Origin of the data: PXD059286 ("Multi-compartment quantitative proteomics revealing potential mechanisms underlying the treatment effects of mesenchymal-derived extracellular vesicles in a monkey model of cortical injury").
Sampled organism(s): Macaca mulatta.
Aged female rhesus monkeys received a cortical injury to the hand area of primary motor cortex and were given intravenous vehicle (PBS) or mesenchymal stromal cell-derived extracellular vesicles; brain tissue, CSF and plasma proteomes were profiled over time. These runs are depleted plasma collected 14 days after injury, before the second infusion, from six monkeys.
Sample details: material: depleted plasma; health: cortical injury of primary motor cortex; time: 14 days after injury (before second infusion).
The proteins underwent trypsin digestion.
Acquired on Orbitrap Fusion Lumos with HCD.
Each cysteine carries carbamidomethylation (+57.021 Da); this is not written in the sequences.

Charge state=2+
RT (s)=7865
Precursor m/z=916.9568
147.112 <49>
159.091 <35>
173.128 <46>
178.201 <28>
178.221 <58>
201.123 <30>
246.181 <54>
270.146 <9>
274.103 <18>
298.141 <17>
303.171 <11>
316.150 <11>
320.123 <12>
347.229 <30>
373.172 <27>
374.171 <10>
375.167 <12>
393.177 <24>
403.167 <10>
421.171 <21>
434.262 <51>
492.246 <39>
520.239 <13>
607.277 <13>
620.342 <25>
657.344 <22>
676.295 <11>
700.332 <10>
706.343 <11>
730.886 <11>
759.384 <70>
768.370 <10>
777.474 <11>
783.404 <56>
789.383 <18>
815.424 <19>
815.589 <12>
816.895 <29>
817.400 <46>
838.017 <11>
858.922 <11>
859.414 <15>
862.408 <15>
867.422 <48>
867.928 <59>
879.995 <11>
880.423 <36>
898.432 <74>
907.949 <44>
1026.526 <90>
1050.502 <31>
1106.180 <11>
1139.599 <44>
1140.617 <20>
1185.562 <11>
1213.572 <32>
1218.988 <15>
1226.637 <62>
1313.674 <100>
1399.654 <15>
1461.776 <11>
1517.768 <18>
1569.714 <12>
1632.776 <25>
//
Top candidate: VTDGFSSLKDYWSTVK
Match confidence: 0.99
Modified residues: none | Chemical formula: C84H125N19O27 | Theoretical neutral mass: 1831.8992 Da | Mass error: -0.1 ppm | Backbone bonds with an ion: 15 of 15 | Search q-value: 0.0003 | From protein: Apolipoprotein C-III (EGK_06927, G7NC97) | Residues: 81-96 | Specificity: one end was not made by the enzyme
Assignments: y11 = 1313.674; y8 = 1026.526; y7 = 898.432; y13^2+ = 759.384; y10 = 1226.637; y15^2+ M+1 = 867.928; y6 = 783.404; y2 = 246.181; y4 = 434.262; y1 = 147.112; y15^2+ = 867.422; y14^2+ M+1 = 817.400; a2 = 173.128; y9 = 1139.599; precursor-18^2+ = 907.949; a5 = 492.246; y7-18 = 880.423; imm(W) = 159.091; b11 = 1213.572; b10 = 1050.502; y3 = 347.229; b2 = 201.123; y14^2+ = 816.895; b4 = 373.172; y14 = 1632.776; y5 = 620.342; y11^2+ = 657.344; internal-TDGF = 421.171; y13 = 1517.768; internal-TDG = 274.103; b8-18 = 789.383; b3-18 = 298.141; b12 = 1399.654; b5 = 520.239; b6 = 607.277; internal-DGF = 320.123; b14-18 = 1569.714; internal-WST = 375.167; b3 = 316.150; b7-18 = 676.295; b12^2+ = 700.332